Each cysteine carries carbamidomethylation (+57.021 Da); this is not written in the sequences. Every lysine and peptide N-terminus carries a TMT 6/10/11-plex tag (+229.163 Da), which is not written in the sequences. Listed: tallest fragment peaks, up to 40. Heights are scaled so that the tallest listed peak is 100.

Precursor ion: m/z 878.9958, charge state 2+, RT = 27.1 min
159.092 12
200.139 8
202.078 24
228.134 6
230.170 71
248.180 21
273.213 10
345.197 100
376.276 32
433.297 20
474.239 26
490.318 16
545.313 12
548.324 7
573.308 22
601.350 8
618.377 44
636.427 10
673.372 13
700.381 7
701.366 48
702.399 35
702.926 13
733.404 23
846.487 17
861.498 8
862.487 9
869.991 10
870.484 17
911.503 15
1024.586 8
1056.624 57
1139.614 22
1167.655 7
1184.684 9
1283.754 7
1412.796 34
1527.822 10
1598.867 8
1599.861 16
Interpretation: N[Deamidated]EVQPIIDQNK (toss-up); alternatively N[Deamidated]EVQPILDQNK (toss-up)
The sequence fits with Ile and with Leu.
Peak identities (top candidate): internal VQ-CO (200.139); internal VQ (228.134); intact tag (230.170); b1 (345.197); y1 (376.276); b2 (474.239); y2 (490.318); a3 (545.313); b3 (573.308); y3-NH3 (601.350); y3 (618.377); a4 (673.372); b4 (701.366); y4 (733.404); y5 (846.487); parent-H2O²⁺ (869.991); parent-NH3²⁺ (870.484); b6 (911.503); b7 (1024.586); y7 (1056.624); b8 (1139.614); y8-NH3 (1167.655); y8 (1184.684); y9 (1283.754); y10 (1412.796)

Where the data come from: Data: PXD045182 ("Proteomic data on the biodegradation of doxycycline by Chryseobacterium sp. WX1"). The origin of the sample is Chryseobacterium sp. P567. Recorded for this sample: strain: WX1; material: cells; time: 24 h; medium: doxycycline degradation medium. Proteolysis: trypsin. Mass spectrometer: Orbitrap Exploris 480. Fragmentation method: HCD.